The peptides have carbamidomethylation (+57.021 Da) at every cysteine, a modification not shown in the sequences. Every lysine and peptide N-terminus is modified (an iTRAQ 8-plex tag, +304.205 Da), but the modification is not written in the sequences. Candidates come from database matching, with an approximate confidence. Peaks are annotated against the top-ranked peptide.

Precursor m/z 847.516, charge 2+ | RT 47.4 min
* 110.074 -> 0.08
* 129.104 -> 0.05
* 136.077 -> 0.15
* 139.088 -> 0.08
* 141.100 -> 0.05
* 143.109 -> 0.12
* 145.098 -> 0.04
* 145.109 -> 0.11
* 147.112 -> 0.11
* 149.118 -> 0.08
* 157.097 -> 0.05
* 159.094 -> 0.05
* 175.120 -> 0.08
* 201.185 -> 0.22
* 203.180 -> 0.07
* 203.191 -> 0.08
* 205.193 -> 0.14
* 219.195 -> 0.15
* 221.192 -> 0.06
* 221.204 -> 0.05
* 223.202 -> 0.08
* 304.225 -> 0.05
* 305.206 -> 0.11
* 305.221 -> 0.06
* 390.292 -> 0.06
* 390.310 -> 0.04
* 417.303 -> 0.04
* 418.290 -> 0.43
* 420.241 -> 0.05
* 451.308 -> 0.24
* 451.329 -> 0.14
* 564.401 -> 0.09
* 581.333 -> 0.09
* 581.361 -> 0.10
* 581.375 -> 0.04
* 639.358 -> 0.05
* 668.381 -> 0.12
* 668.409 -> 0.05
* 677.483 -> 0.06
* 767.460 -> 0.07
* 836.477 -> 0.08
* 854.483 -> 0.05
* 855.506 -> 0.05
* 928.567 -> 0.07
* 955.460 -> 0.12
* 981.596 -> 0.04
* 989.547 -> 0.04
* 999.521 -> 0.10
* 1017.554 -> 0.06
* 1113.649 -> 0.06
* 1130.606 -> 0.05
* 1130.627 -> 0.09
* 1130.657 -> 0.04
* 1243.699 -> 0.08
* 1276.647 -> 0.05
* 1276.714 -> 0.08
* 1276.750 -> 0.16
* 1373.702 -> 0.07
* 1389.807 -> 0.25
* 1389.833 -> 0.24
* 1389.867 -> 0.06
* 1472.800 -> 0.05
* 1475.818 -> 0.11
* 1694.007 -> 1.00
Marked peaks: 564.401 = y2+ +LK; 677.483 = y3+ +L; 1276.750 = y8+; 418.290 = b1+ +L; 581.361 = b2+ +Y; 668.381 = b3+ +S; 767.460 = b4+ +V; 854.483 = b5+ +S; 1017.554 = b6+ +Y; 1130.627 = b7+ +L; 836.477 = b5-H2O+; 136.077 = Y immonium
Proposed peptide: LYSVSYLLK
Match confidence: very strong
Mods: only the fixed ones
Formula: C67[13C]14H132N16[15N]2O20
Calculated mass: 1693.0276 Da
Matched intensity: 21%
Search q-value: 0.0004
Taxon: Felis catus
Neutral mass: 1693.017 Da
Order not fixed by the main ion series: L8-K9

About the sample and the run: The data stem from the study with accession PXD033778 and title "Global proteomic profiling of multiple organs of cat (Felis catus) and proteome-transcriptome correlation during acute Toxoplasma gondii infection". Sample species: Felis catus. Experimental condition: time: 7 days post-infection. Proteins were subjected to digestion with trypsin. Which instrument? TripleTOF 5600.